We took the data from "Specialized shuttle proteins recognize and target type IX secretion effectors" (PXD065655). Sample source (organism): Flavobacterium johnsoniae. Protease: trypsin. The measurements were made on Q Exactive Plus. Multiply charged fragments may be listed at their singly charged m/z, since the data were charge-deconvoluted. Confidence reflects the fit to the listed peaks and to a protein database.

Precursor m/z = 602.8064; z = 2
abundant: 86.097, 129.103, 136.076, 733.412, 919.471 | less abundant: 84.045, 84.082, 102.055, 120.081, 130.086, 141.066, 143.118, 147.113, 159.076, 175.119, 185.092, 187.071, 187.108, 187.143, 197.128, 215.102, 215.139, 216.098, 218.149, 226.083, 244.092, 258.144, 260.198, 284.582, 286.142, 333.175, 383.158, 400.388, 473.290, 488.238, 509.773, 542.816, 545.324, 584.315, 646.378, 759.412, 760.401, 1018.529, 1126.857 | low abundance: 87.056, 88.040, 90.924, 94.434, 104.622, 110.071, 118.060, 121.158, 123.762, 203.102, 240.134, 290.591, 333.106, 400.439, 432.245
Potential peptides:
- GEVGTKELDEK | 90%
Chemical formula: C50H85N13O21
Explained intensity: 43%
Cleavages seen: 3 of 10
Order not fixed by the main ion series: G1-E2, G4-E10
Fragment ions: 84.045 is immonium E-H2O, 84.082 is immonium K-NH3, 86.097 is immonium L/I, 88.040 is immonium D, 102.055 is immonium E, 129.103 is y(1)-H2O, 130.086 is y(1)-NH3, 147.113 is y(1), 159.076 is a(2), 187.071 is b(2), 258.144 is a(3), 286.142 is b(3), 509.773 is y(9)++, 919.471 is y(8)